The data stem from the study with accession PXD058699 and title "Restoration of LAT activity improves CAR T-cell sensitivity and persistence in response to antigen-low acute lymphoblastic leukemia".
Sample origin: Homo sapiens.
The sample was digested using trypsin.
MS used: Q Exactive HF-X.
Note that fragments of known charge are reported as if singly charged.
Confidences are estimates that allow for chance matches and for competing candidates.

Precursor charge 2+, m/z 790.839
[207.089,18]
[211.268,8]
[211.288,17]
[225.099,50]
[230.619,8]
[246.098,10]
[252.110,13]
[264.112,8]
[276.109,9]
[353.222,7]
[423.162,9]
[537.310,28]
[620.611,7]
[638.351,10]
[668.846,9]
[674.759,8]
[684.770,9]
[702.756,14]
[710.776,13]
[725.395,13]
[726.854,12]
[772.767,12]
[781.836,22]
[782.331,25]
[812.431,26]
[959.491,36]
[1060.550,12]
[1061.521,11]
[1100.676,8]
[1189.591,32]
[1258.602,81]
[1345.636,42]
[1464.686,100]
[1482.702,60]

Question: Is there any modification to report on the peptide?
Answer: Yes, as follows: phosphorylation on S3 and a heavy SILAC label on R14.

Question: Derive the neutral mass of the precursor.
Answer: The m/z less the proton mass (1.00728), all multiplied by 2, is 1579.663 Da.

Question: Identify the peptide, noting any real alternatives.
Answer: HSS(ph)ETFSSTPSATR(+6) (98%)

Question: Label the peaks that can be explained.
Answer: 353.222 -> y3 | 537.310 -> y5 | 638.351 -> y6 | 725.395 -> y7 | 812.431 -> y8 | 959.491 -> y9 | 1060.550 -> y10 | 1189.591 -> y11 | 225.099 -> b2 | 1258.602 -> y12-H3PO4 | 1345.636 -> y13-H3PO4 | 207.089 -> b2-H2O | 423.162 -> b4-H3PO4 | 781.836 -> p-H2O++ | 782.331 -> p-NH3++

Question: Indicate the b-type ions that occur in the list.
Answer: b2.

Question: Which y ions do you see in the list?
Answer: y3, y5, y6, y7, y8, y9, y10 and y11.

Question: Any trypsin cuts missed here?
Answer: No site was missed.

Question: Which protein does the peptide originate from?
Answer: Insulin receptor substrate 1 (IRS1, P35568), residues 1099 to 1112.